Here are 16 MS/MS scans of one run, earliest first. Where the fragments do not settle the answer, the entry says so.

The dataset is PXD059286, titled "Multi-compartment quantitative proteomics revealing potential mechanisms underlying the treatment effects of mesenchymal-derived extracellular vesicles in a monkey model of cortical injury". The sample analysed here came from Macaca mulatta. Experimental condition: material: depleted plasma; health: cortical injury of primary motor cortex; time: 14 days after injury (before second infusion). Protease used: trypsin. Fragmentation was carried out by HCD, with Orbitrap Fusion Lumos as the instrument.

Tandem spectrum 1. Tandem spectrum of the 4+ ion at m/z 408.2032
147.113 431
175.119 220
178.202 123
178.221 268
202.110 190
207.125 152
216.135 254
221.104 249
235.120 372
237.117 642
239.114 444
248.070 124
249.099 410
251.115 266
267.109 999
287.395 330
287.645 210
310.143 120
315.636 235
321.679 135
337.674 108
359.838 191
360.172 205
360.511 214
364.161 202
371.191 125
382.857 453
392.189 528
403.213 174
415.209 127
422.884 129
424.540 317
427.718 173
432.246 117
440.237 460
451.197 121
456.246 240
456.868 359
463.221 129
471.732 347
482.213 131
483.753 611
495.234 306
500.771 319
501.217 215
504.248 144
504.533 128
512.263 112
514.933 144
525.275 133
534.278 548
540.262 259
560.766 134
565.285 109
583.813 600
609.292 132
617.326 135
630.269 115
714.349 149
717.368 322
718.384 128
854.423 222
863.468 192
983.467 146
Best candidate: HEPHEHGRPPPPDK
Posterior probability: 99%
Fragment annotation:
147.113: y1
456.246: y4
863.468: y8
432.246: y8^2
500.771: y9^2
565.285: y10^2
422.884: y11^3
267.109: b2
364.161: b3
501.217: b4
251.115: b4^2
630.269: b5
315.636: b5^2
359.838: b9^3
392.189: b10^3
424.540: b11^3
495.234: b13^3
249.099: b2-H2O
482.213: b8-NH3^2
239.114: a2
504.248: int PPPPD
714.349: int PHEHGR
360.172: b9^3 isotope

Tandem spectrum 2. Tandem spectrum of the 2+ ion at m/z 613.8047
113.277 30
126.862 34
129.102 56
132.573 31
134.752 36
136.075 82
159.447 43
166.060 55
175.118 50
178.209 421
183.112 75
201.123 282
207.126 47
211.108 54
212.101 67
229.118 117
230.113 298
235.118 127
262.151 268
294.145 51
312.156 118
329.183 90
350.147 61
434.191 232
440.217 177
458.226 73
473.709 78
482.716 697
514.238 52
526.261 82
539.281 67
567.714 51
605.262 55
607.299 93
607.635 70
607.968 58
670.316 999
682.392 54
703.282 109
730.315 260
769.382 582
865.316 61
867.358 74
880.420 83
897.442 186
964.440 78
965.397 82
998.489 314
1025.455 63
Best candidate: EVTQVGSTSYR
Posterior probability: 99%
Fragment annotation:
175.118: y1
526.261: y4
670.316: y6
769.382: y7
897.442: y8
998.489: y9
229.118: b2
458.226: b4
880.420: y8-NH3
211.108: b2-H2O
312.156: b3-H2O
440.217: b4-H2O
539.281: b5-H2O
201.123: a2
212.101: int TQ-H2O
230.113: int TQ
329.183: int VTQ
136.075: imm. Y

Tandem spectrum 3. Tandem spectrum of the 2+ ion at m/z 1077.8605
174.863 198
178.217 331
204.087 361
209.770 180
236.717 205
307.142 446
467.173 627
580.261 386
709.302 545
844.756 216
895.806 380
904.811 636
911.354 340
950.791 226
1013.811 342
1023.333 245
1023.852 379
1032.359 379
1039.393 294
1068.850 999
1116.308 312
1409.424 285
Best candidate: AC(cam)DGINDC(cam)GDQSDELC(cam)C(cam)K plus a calcium ion in place of two protons (+37.947 Da), site not determined
Posterior probability: 40%
Fragment annotation:
307.142: y2
467.173: y3
580.261: y4
709.302: y5
911.354: y7
1409.424: y11
904.811: y15^2
1116.308: b10
895.806: y15-H2O^2
1068.850: prec-H2O^2

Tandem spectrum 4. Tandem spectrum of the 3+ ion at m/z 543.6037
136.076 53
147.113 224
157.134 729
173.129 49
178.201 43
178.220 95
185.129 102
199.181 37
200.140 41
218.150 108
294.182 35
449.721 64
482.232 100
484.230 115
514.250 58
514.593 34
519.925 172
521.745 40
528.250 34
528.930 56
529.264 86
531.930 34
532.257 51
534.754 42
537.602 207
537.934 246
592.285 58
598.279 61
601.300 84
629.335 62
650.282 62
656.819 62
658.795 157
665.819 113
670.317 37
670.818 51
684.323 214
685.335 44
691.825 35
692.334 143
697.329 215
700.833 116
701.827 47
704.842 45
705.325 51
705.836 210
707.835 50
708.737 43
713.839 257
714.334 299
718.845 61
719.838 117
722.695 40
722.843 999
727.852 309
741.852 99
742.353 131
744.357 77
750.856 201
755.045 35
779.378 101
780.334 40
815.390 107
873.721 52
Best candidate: unassigned

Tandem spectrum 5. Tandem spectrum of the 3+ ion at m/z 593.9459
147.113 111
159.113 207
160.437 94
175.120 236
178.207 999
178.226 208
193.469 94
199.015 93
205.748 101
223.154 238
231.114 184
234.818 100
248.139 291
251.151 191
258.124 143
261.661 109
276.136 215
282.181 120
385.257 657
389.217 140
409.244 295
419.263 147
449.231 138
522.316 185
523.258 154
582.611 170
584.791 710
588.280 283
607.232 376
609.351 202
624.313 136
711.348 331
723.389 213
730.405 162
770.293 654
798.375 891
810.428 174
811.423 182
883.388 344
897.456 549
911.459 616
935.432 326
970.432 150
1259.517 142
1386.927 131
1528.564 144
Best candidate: C(pyrocam)RSGYYLSSNSHPLR
Posterior probability: 70%
Fragment annotation:
175.120: y1
385.257: y3
522.316: y4
261.661: y4^2
609.351: y5
723.389: y6
810.428: y7
897.456: y8
449.231: y8^2
607.232: b5
770.293: b6
883.388: b7
588.280: prec-NH3^3

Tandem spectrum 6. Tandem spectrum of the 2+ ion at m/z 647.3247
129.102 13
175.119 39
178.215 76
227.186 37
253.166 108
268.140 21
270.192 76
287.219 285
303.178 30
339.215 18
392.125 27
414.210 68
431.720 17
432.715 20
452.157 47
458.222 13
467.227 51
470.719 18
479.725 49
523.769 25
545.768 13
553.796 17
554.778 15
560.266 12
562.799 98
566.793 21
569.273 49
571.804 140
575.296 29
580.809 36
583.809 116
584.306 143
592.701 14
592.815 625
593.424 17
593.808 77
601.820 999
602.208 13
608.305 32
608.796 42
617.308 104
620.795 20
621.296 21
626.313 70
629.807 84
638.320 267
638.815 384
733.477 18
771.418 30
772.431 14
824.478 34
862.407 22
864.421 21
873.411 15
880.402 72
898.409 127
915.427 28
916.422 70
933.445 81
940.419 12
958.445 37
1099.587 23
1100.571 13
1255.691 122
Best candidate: LRC(cam)LAPLEGAR plus a calcium ion in place of two protons (+37.947 Da), site not determined
Posterior probability: 35%
Fragment annotation:
175.119: y1
303.178: y3
864.421: y8
432.715: y8^2
270.192: b2
824.478: b7
560.266: b10^2
452.157: y4-H2O
253.166: b2-NH3
638.320: prec-H2O^2
638.815: prec-NH3^2

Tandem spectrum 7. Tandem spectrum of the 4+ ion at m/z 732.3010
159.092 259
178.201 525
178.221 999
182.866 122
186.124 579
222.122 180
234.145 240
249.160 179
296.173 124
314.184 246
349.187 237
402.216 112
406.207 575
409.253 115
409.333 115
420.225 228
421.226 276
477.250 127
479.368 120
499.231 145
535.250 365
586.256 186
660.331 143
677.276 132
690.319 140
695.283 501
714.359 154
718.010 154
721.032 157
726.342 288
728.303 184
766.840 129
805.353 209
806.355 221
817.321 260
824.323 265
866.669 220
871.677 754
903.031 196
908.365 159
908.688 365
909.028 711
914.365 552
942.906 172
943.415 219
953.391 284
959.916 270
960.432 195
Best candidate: GKQYWEYQFQHQPSQEEC(cam)EGSSR and a calcium ion in place of two protons (+37.947 Da), position not fixed by the fragments
Posterior probability: 40%
Fragment annotation:
349.187: y3
406.207: y4
535.250: y5
695.283: y6
824.323: y7
817.321: y19^3
871.677: y20^3
914.365: y21^3
186.124: b2
314.184: b3
477.250: b4
677.276: y6-H2O
296.173: b3-H2O
420.225: int KQY
159.092: imm. W

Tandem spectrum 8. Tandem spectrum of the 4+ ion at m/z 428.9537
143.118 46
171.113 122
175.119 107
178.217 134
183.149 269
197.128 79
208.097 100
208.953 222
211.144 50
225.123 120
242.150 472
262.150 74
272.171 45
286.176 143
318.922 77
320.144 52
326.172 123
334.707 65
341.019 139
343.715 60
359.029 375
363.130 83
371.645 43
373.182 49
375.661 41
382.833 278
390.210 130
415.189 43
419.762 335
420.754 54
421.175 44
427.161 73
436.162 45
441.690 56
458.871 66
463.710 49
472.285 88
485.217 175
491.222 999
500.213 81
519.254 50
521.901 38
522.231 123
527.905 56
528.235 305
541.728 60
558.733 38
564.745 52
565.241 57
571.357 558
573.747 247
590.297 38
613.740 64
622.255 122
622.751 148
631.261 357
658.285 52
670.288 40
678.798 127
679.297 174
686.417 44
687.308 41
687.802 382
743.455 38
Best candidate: LQPLDFKENAEQSR + a calcium ion in place of two protons (+37.947 Da) (site open)
Posterior probability: 90%
Fragment annotation:
175.119: y1
262.150: y2
390.210: y3
519.254: y4
436.162: y7^2
500.213: y8^2
573.747: y9^2
382.833: y9^3
631.261: y10^2
421.175: y10^3
687.802: y11^2
458.871: y11^3
491.222: y12^3
242.150: b2
373.182: y3-NH3
687.308: y6-NH3
427.161: y7-H2O^2
564.745: y9-H2O^2
622.255: y10-H2O^2
622.751: y10-NH3^2
678.798: y11-H2O^2
225.123: b2-NH3
183.149: int PL-CO
211.144: int PL
326.172: int PLD
679.297: y11-H2O^2 isotope

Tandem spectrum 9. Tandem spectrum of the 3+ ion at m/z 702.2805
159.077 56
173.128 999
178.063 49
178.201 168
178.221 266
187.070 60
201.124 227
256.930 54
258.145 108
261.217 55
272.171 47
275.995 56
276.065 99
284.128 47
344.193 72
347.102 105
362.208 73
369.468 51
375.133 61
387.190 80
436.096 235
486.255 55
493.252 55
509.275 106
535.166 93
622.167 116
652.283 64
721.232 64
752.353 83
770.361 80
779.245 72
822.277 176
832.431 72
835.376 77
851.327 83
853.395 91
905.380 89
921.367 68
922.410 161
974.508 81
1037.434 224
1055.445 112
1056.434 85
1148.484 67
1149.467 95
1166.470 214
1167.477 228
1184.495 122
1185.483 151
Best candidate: SLGEC(cam)C(cam)DVEDST(-h2o)TC(cam)FNTK
Posterior probability: 50%
Close rivals: SLGEC(cam)C(cam)DVEDSTT(-h2o)C(cam)FNTK, probability 30%
Same sequence; the site is what is uncertain.
Fragment annotation (top candidate):
362.208: y3
509.275: y4
770.361: y6
853.395: y7
1055.445: y9
1184.495: y10
201.124: b2
258.145: b3
387.190: b4
822.277: b7
921.367: b8
344.193: y3-H2O
652.283: y5-NH3
752.353: y6-H2O
835.376: y7-H2O
922.410: y8-H2O
1037.434: y9-H2O
1166.470: y10-H2O
1167.477: y10-NH3
851.327: y14-NH3^2
173.128: a2
276.065: int C(cam)D
347.102: int GEC(cam)
375.133: int C(cam)DV
436.096: int C(cam)C(cam)D
535.166: int C(cam)C(cam)DV

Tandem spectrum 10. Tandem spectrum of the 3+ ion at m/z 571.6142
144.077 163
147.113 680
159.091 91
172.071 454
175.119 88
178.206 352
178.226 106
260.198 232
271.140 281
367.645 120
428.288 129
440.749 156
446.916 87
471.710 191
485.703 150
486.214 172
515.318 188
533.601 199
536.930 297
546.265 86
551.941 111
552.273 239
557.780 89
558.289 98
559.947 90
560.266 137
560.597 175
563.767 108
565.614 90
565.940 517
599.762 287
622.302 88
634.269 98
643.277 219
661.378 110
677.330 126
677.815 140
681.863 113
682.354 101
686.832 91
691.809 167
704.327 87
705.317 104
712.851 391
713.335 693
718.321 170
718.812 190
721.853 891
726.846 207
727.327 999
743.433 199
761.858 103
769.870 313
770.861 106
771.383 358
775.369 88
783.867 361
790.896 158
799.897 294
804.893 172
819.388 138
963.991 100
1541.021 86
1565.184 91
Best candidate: NGVAQEPVHLDSPAIK plus a calcium ion in place of two protons (+37.947 Da), site not determined
Posterior probability: 90%
Fragment annotation:
147.113: y1
260.198: y2
428.288: y4
515.318: y5
743.433: y7
440.749: y8^2
622.302: y11^2
721.853: y13^2
771.383: y14^2
799.897: y15^2
533.601: y15^3
172.071: b2
271.140: b3
485.703: b9^2
599.762: b11^2
643.277: b12^2
691.809: b13^2
727.327: b14^2
783.867: b15^2
677.330: y12-H2O^2
677.815: y12-NH3^2
712.851: y13-H2O^2
713.335: y13-NH3^2
790.896: y15-H2O^2
634.269: b12-H2O^2
718.321: b14-H2O^2
718.812: b14-NH3^2
144.077: a2
565.614: prec-H2O^3
565.940: prec-NH3^3

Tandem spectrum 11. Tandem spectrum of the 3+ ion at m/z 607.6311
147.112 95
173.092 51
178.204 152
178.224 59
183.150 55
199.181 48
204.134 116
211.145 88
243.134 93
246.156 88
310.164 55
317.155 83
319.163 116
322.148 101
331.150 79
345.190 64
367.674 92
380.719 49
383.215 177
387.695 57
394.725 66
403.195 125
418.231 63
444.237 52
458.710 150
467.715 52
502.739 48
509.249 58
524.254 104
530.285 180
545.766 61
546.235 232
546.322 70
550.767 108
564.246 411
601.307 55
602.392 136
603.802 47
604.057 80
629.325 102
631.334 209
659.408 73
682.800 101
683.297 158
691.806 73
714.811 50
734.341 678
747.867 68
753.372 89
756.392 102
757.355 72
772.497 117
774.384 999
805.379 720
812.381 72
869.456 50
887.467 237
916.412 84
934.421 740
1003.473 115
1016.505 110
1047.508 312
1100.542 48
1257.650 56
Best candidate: KC(cam)STSPLLEAC(cam)TFHR(me)
Posterior probability: 35%
Fragment annotation:
734.341: y5
367.674: y5^2
805.379: y6
403.195: y6^2
934.421: y7
467.715: y7^2
1047.508: y8
524.254: y8^2
1257.650: y10
629.325: y10^2
564.246: b5
331.150: b6^2
774.384: b7
387.695: b7^2
887.467: b8
444.237: b8^2
1016.505: b9
916.412: y7-H2O
458.710: y7-H2O^2
546.235: b5-H2O
322.148: b6-H2O^2
757.355: b7-NH3
869.456: b8-H2O
183.150: int PL-CO
211.145: int PL
243.134: int LE

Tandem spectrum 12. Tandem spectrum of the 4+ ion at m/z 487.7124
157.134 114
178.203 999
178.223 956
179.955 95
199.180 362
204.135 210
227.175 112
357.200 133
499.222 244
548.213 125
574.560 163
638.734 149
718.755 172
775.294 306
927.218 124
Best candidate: LLATLC(cam)SAEVC(cam)QC(cam)AEGK and a calcium ion in place of two protons (+37.947 Da), position not fixed by the fragments
Posterior probability: 40%
Fragment annotation:
204.135: y2
638.734: y11^2
718.755: y12^2
775.294: y13^2
227.175: b2
199.180: a2

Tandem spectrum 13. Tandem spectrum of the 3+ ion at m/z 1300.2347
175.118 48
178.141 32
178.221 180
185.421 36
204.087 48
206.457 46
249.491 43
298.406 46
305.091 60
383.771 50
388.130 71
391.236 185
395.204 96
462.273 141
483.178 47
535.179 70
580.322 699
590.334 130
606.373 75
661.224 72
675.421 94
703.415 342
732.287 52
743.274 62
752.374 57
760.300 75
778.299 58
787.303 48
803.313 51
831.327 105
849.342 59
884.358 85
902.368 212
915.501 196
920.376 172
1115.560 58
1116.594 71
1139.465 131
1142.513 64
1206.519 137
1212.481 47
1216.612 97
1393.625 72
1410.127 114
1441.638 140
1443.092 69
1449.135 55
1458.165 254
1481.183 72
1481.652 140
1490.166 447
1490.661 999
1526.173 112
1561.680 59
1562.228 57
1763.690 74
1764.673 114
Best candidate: C(cam)SGTEGSVAAPPPVAQLPDAETPSEEDC(cam)M(ox)FGN(deam)GKGYR
Posterior probability: 90%
Fragment annotation:
175.118: y1
395.204: y3
580.322: y5
752.374: y7
1206.519: y10
1763.690: y15
1441.638: y26^2
1490.166: y27^2
305.091: b3
535.179: b5
778.299: b8
849.342: b9
920.376: b10
1142.513: y10-CH4SO
1458.165: y27-CH4SO^2
1481.183: y27-H2O^2
1481.652: y27-NH3^2
388.130: b4-H2O
661.224: b7-H2O
760.300: b8-H2O
831.327: b9-H2O
902.368: b10-H2O
391.236: int PPPV
462.273: int PPPVA
590.334: int PPPVAQ
1490.661: y27^2 isotope

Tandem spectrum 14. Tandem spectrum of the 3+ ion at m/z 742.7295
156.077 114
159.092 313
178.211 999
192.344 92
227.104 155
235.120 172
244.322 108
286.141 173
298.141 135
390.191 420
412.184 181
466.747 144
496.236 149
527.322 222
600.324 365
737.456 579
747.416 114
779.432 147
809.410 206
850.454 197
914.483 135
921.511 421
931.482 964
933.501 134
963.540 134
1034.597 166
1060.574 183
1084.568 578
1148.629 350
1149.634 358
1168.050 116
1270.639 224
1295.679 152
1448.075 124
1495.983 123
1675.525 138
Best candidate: KGEVLPLPEANFPSFPLPHH
Posterior probability: 90%
Fragment annotation:
156.077: y1
390.191: y3
600.324: y5
931.482: y8
527.322: b5
737.456: b7
963.540: b9
1034.597: b10
1148.629: b11
1295.679: b12
298.141: b3-NH3
286.141: int GEV
412.184: int PEAN
1149.634: b11 isotope

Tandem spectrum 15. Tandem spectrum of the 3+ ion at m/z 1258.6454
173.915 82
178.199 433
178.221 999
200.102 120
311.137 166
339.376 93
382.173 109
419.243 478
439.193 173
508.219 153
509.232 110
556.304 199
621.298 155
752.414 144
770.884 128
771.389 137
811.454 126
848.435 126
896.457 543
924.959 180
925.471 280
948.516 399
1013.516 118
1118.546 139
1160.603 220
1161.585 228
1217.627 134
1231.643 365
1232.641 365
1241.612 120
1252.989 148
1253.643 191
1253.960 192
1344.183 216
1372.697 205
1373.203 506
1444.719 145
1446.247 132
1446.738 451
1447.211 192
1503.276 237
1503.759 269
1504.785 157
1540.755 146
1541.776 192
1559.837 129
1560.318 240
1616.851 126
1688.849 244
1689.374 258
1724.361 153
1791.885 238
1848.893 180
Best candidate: QAGAAGSLLNFGPGVLSSGQLGPPGPPN(deam)APDHAALHPFR
Posterior probability: 85%
Fragment annotation:
419.243: y3
556.304: y4
811.454: y7
948.516: y8
1160.603: y10
1231.643: y11
1540.755: y14
770.884: y14^2
1791.885: y17
896.457: y17^2
1848.893: y18
924.959: y18^2
1217.627: y24^2
1344.183: y27^2
1372.697: y28^2
1446.247: y29^2
1503.276: y30^2
200.102: b2
1241.612: b14
311.137: b4-NH3
382.173: b5-NH3
439.193: b6-NH3
1013.516: b11-NH3
1252.989: prec-NH3^3
771.389: y14^2 isotope
1232.641: y11 isotope
1373.203: y28^2 isotope

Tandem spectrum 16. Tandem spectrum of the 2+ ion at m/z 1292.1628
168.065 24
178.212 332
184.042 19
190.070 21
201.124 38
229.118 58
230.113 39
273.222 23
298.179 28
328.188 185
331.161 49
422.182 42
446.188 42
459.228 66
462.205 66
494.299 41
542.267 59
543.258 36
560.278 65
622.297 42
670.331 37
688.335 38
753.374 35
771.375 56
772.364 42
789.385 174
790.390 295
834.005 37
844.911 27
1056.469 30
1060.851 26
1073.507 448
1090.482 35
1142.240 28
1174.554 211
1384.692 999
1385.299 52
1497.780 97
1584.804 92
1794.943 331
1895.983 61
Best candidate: no confident match